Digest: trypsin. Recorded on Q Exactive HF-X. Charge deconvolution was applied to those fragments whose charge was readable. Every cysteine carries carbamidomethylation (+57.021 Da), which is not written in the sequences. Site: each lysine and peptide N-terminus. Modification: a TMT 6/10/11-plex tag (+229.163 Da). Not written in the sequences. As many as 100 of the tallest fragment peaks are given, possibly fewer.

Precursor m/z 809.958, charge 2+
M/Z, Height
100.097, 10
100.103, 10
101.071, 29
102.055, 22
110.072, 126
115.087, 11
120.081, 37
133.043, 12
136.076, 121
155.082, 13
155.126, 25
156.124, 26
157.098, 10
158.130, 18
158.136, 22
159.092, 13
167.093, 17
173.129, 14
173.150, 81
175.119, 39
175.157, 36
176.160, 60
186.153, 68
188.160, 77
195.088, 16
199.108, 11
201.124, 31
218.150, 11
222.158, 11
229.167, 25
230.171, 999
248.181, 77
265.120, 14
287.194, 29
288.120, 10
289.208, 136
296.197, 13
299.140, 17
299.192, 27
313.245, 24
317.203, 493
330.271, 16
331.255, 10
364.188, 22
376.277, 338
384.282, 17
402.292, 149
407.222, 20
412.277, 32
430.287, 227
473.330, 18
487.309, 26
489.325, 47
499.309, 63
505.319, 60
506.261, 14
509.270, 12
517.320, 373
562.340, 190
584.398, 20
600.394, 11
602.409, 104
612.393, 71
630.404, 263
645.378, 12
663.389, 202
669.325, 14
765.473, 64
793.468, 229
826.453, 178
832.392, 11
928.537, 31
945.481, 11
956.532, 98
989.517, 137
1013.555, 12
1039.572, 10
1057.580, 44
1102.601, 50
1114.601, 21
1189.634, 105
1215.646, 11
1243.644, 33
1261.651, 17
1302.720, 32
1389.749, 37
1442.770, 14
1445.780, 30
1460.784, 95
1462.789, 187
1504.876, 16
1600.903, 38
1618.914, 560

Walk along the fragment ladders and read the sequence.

Converting the precursor at m/z 809.958 (2+) to neutral mass gives 1617.901 Da.

y fragments, read from the C-terminus, starting with one water and one proton (19.018):
y1 376.277: +357.259 = K(+229.16)
y2 505.319: +129.042 = E
y3 562.340: +57.021 = G
y4 663.389: +101.049 = T
y5 826.453: +163.064 = Y
y6 989.517: +163.064 = Y
y7 1102.601: +113.084 = L/I
y8 1189.634: +87.033 = S
y9 1302.720: +113.086 = L/I
Last y ion to MH+: 316.19 = S with the terminal +229.16

Beginning at a proton (1.007), read the b ions from the N-terminus:
b1 317.203: +316.196 = S with the terminal +229.16
b2 430.287: +113.084 = L/I
b3 517.320: +87.033 = S
b4 630.404: +113.084 = L/I
b5 793.468: +163.064 = Y
b6 956.532: +163.064 = Y
b7 1057.580: +101.048 = T
b8 1114.601: +57.021 = G
b9 1243.644: +129.043 = E
Spacing between the final b ion and MH+ minus water: 357.25 = K(+229.16)

The peptide matched here is SISLYYTGEK; its mass is calculated as 1617.902 Da. Note that the steps do not separate L from I.

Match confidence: confident
Labelled peaks:
376.277: y1
505.319: y2
562.340: y3
663.389: y4
826.453: y5
989.517: y6
1102.601: y7
1189.634: y8
1302.720: y9
317.203: b1
430.287: b2
517.320: b3
630.404: b4
793.468: b5
956.532: b6
1057.580: b7
1114.601: b8
1243.644: b9
487.309: y2-H2O
645.378: y4-H2O
412.277: b2-H2O
499.309: b3-H2O
612.393: b4-H2O
1039.572: b7-H2O
289.208: a1
402.292: a2
489.325: a3
602.409: a4
765.473: a5
928.537: a6
1215.646: a9
1618.914: precursor
173.129: int(IS-CO)
201.124: int(IS)
265.120: int(YT)
288.120: int(TGE)
364.188: int(SLY)
102.055: immonium E
136.076: immonium Y
230.171: whole tag